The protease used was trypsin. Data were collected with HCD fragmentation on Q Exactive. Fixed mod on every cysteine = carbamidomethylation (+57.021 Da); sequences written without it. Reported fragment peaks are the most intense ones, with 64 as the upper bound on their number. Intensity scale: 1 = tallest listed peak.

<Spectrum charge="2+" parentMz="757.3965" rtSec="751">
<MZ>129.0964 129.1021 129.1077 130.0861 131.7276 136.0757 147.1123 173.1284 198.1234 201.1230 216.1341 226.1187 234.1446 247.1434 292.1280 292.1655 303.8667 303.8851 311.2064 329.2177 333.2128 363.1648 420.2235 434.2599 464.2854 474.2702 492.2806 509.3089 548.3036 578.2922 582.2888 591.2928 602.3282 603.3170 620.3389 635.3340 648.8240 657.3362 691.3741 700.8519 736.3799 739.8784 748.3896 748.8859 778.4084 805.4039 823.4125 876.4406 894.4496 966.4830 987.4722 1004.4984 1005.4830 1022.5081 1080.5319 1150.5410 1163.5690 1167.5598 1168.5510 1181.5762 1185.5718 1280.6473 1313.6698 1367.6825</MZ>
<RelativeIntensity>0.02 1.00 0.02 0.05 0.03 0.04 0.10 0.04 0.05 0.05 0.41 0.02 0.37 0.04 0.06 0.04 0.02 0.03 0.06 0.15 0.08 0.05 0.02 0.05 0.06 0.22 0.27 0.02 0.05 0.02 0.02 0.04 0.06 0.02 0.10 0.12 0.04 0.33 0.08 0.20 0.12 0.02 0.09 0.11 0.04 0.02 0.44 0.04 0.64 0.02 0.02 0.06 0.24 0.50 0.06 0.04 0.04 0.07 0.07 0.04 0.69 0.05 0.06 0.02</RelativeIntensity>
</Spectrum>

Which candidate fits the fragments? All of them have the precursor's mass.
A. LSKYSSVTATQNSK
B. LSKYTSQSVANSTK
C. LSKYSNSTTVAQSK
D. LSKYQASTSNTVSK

D fits best.

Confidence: high
Peaks accounted for: 129.1021 = y1-H2O, 130.0861 = y1-NH3, 136.0757 = Y immonium, 147.1123 = y1, 173.1284 = a2, 201.1230 = b2, 216.1341 = y2-H2O, 234.1446 = y2, 292.1280 = int(YQ), 292.1655 = int(KY), 311.2064 = b3-H2O, 329.2177 = b3, 333.2128 = y3, 363.1648 = int(YQA), 420.2235 = int(KYQ), 434.2599 = y4, 464.2854 = a4, 474.2702 = b4-H2O, 492.2806 = b4, 548.3036 = y5, 582.2888 = b11-H2O++, 591.2928 = b11++, 602.3282 = b5-H2O, 603.3170 = b5-NH3, 620.3389 = b5, 635.3340 = y6, 648.8240 = y12-NH3++, 657.3362 = y12++, 691.3741 = b6, 700.8519 = y13++, 736.3799 = y7, 748.3896 = p-H2O++, 748.8859 = p-NH3++, 778.4084 = b7, 805.4039 = y8-H2O, 823.4125 = y8, 876.4406 = y9-H2O, 894.4496 = y9, 966.4830 = b9, 1004.4984 = y10-H2O, 1005.4830 = y10-NH3, 1022.5081 = y10, 1080.5319 = b10, 1163.5690 = b11-H2O, 1167.5598 = y11-H2O, 1168.5510 = y11-NH3, 1181.5762 = b11, 1185.5718 = y11, 1280.6473 = b12, 1313.6698 = y12, 1367.6825 = b13